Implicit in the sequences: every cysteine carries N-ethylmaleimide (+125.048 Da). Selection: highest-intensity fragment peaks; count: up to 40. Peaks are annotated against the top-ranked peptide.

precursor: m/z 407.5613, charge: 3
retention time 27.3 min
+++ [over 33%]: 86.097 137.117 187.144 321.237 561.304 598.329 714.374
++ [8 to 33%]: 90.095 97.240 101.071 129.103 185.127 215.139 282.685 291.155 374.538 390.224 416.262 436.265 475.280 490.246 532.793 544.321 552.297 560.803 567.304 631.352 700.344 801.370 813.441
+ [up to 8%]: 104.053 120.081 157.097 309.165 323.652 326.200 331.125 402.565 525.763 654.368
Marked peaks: 185.13 -> y1; 321.24 -> y2; 436.27 -> y3; 567.30 -> y4; 714.37 -> y5; 813.44 -> y6; 475.28 -> y7++; 532.79 -> y8++; 561.30 -> y9++; 374.54 -> y9+++; 157.10 -> b2; 654.37 -> b6; 552.30 -> y9-H2O++; 390.22 -> b4-H2O; 129.10 -> a2; 309.17 -> internal GDK(+8.01); 104.05 -> immonium M; 120.08 -> immonium F
Candidate sequences:
* VGDK(+8.01)VFMDK(+8.01)R(+10.01) [confident, 99%]
Formula: C34[13C]18H87N7[15N]8O15S
Precursor mass error: +2.2 ppm
Share of listed intensity explained: 49%
Backbone bonds with an ion: 9 of 9
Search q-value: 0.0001
Source protein: Eukaryotic translation initiation factor 3 subunit D-1 (eIF3d1, Q9VCK0)
Residues: 278-287
Species: Drosophila melanogaster
Measured neutral mass: 1219.662 Da
Order taken from the database: none

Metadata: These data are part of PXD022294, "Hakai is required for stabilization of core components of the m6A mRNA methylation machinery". Sample organism: Drosophila melanogaster. Sample conditions: strain: S2R+; material: cells; silac mix: Hakai knockdown (heavy) vs lacZ control knockdown (light), forward. Digestion of the proteins employed trypsin. The instrument was Q Exactive Plus, and the fragmentation method was HCD.